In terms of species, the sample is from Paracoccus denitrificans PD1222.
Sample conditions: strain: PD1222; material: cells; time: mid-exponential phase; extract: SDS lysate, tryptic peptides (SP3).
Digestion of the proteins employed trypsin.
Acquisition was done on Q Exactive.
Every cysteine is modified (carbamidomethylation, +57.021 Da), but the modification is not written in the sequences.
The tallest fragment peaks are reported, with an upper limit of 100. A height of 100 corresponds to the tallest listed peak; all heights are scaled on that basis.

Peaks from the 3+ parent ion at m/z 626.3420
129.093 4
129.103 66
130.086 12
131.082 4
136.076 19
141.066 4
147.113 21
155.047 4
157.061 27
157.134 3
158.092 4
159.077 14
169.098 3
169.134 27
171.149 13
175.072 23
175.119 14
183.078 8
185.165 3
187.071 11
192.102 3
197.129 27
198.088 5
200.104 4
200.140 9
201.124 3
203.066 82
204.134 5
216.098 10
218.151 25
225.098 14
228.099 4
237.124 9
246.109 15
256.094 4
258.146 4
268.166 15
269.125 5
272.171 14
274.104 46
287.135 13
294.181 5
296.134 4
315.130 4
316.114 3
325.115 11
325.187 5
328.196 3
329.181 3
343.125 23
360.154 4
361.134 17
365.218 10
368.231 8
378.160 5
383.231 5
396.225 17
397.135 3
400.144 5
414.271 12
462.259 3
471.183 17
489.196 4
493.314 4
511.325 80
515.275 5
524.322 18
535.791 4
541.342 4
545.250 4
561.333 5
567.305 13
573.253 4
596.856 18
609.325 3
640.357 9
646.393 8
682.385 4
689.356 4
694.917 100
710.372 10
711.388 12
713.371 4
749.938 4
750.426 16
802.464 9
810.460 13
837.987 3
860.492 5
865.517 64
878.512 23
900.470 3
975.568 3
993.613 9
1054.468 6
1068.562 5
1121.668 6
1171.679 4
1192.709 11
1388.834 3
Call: SDASQPVAGAKPGTVPPVAK, probability 99%
Mods: none
Molecular formula: C82H137N23O27
Calculated mass: 1876.0054 Da
Error: -0.7 ppm
Backbone bonds with an ion: 13 of 19
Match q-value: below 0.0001
From protein: Phage tail protein (Pden_1996, A1B3J4)
Taxon: Paracoccus denitrificans
Neutral mass: 1876.004 Da
Residues whose order the peaks leave open: S1-D2, G9-A10, P12-V15, P17-V18
Explained peaks: {"129.103": "y1-H2O", "130.086": "y1-NH3", "131.082": "internal AS-CO", "141.066": "internal AS-H2O", "147.113": "y1", "159.077": "internal AS", "169.134": "internal PV-CO", "175.072": "a2", "187.071": "internal DA", "197.129": "internal PV", "198.088": "internal SQ-H2O", "200.104": "internal AGA", "200.140": "y2-H2O", "201.124": "y2-NH3", "203.066": "b2", "216.098": "internal SQ", "218.151": "y2", "246.109": "a3", "256.094": "b3-H2O", "258.146": "internal GTV", "268.166": "internal PVA", "269.125": "internal ASQ-H2O", "274.104": "b3", "287.135": "internal ASQ", "294.181": "internal VPP", "325.187": "internal QPV", "328.196": "internal AGAK", "343.125": "b4-H2O", "361.134": "b4", "365.218": "internal PPVA", "396.225": "internal QPVA", "414.271": "y4", "471.183": "b5-H2O", "489.196": "b5", "511.325": "y5", "524.322": "y11-NH3²⁺", "561.333": "y12²⁺", "596.856": "y13²⁺", "646.393": "y14²⁺", "694.917": "y15²⁺", "749.938": "y16-H2O²⁺", "750.426": "y16-NH3²⁺", "802.464": "y17²⁺", "837.987": "y18²⁺", "865.517": "y9", "993.613": "y10", "1121.668": "y12", "1192.709": "y13", "1388.834": "y15"}